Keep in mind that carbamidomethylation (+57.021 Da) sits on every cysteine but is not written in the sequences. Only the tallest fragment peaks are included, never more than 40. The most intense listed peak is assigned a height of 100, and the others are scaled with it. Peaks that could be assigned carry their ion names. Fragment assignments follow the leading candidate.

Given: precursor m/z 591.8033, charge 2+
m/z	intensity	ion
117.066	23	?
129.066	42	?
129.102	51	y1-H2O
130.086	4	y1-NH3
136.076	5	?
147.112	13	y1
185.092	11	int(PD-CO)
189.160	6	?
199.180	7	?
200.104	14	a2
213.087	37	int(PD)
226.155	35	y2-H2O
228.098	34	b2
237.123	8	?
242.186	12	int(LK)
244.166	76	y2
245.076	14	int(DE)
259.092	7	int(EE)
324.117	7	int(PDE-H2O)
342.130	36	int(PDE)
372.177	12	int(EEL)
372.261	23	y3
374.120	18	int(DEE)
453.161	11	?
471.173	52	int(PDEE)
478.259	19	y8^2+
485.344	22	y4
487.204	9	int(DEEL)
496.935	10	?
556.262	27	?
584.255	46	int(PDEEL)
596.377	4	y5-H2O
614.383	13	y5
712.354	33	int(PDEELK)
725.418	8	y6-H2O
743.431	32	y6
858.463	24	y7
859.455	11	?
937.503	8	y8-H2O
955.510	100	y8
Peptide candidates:
1) [Acetyl]-GQPDEELKPK | high
Mods: acetylation on the N-terminus; Elemental formula: C51H83N13O19; Cleavages seen: 8 of 9; Protein match: Tyrosine--tRNA ligase, cytoplasmic (YARS1, P54577); Residues: 475-484; Species: Homo sapiens

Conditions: Species sampled: Homo sapiens. The protease here was trypsin. Method used for fragmentation: HCD.